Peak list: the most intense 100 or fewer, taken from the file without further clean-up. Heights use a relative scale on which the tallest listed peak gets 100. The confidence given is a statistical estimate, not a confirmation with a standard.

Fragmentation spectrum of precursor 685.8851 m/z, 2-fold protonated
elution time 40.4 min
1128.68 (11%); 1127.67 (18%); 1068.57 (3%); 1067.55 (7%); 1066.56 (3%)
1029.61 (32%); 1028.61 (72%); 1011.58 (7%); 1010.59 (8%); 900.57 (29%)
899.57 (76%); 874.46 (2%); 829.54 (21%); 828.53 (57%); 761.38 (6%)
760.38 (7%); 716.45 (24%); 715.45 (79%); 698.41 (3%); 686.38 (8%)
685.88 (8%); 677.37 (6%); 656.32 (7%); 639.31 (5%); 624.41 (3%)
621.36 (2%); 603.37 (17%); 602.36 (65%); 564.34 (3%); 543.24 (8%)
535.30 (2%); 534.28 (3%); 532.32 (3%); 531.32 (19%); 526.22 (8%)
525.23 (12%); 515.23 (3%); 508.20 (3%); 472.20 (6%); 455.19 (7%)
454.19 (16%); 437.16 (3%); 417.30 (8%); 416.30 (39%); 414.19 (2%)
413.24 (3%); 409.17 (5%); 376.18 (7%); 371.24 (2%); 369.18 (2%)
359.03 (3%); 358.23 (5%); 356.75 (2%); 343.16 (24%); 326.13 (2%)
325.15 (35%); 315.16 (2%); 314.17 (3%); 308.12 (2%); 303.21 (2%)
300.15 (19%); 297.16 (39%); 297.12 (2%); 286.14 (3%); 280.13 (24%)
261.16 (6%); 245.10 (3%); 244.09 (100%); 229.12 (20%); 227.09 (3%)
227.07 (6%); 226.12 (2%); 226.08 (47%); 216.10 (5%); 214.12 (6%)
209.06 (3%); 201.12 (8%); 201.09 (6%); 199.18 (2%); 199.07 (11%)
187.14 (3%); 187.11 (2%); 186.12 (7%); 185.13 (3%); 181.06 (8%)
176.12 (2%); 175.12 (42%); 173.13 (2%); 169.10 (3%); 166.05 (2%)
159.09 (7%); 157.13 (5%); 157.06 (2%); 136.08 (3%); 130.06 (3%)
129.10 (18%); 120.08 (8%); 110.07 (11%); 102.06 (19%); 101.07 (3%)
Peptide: ENVEALIADLKR (prob. 99%)
Modified residues: none
Theoretical neutral mass: 1369.7565 Da
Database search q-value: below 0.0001
Fragment annotation: 102.06 -> a1, 157.13 -> internal-AL-CO, 175.12 -> y1, 176.12 -> y1 13C, 185.13 -> internal-AL, 186.12 -> internal-NV-CO, 201.09 -> internal-EA, 201.12 -> internal-VE-CO, 214.12 -> internal-NV, 216.10 -> a2, 226.08 -> b2-H2O, 227.07 -> b2-NH3, 227.09 -> b2-H2O 13C, 229.12 -> internal-VE, 244.09 -> b2, 245.10 -> b2 13C, 300.15 -> internal-VEA, 303.21 -> y2, 314.17 -> internal-EAL, 315.16 -> a3, 325.15 -> b3-H2O, 326.13 -> b3-NH3, 343.16 -> b3, 358.23 -> y6++, 413.24 -> internal-VEAL, 414.19 -> internal-NVEA, 416.30 -> y3, 417.30 -> y3 13C, 454.19 -> b4-H2O, 472.20 -> b4, 525.23 -> b5-H2O, 526.22 -> b5-NH3, 531.32 -> y4, 532.32 -> y4 13C, 543.24 -> b5, 564.34 -> y10++, 602.36 -> y5, 603.37 -> y5 13C, 621.36 -> y11++, 656.32 -> b6, 677.37 -> p-NH3++, 685.88 -> p++, 686.38 -> p++ 13C, 698.41 -> y6-NH3, 715.45 -> y6, 716.45 -> y6 13C, 828.53 -> y7, 829.54 -> y7 13C, 899.57 -> y8, 900.57 -> y8 13C, 1010.59 -> y9-H2O, 1011.58 -> y9-H2O 13C, 1028.61 -> y9, 1029.61 -> y9 13C, 1127.67 -> y10, 1128.68 -> y10 13C

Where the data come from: Enzymatic digestion was performed using trypsin. Tandem mass spectra were obtained on Q Exactive.